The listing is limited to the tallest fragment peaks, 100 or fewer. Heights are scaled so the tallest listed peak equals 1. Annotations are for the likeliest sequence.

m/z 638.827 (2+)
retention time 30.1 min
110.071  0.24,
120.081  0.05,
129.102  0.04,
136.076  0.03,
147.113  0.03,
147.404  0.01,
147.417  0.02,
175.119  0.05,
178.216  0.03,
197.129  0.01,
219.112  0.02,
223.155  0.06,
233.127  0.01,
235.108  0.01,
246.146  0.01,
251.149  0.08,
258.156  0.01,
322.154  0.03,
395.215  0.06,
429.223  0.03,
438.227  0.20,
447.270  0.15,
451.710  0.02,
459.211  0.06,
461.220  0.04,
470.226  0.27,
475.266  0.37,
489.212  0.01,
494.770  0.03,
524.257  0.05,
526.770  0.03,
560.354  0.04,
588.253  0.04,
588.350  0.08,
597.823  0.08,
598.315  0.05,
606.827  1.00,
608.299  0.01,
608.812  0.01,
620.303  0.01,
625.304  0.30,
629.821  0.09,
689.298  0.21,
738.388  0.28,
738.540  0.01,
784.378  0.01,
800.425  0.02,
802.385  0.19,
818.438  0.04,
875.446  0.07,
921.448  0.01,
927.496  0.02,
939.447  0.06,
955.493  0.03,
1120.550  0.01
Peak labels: 175.12: y1 +R | 322.15: y2 +M(+15.99) | 459.21: y3 +H | 588.25: y4 +E | 689.30: y5 +T | 802.39: y6 +L | 939.45: y7 +H | 470.23: y7++ | 526.77: y8++ +I | 475.27: b4 | 588.35: b5 +L | 818.44: b7 +TE | 955.49: b8 +H | 258.16: y2-CH4SO | 395.22: y3-CH4SO | 524.26: y4-CH4SO | 625.30: y5-CH4SO | 738.39: y6-CH4SO | 784.38: y6-H2O | 875.45: y7-CH4SO | 438.23: y7-CH4SO++ | 461.22: y7-H2O++ | 494.77: y8-CH4SO++ | 800.43: b7-H2O | 197.13: a2 | 447.27: a4 | 560.35: a5 | 927.50: a8 | 606.83: prec-CH4SO++ | 629.82: prec-H2O++ | 110.07: H immonium
Suggested sequence: (-17.03)-QLIHLTEHM(+15.99)R
Confidence: 99%
Competing matches: n/a
PTMs: cyclisation to pyroglutamate on the N-terminus and oxidation on M9 | Monoisotopic mass: 1275.6394 Da | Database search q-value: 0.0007 | Observed mass: 1275.639 Da

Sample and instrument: Sample conditions: run type: standard; material: synthetic tryptic peptide pool. The measurements used Orbitrap Fusion ETD as the mass spectrometer and HCD for fragmentation. The peptides are synthetic standards.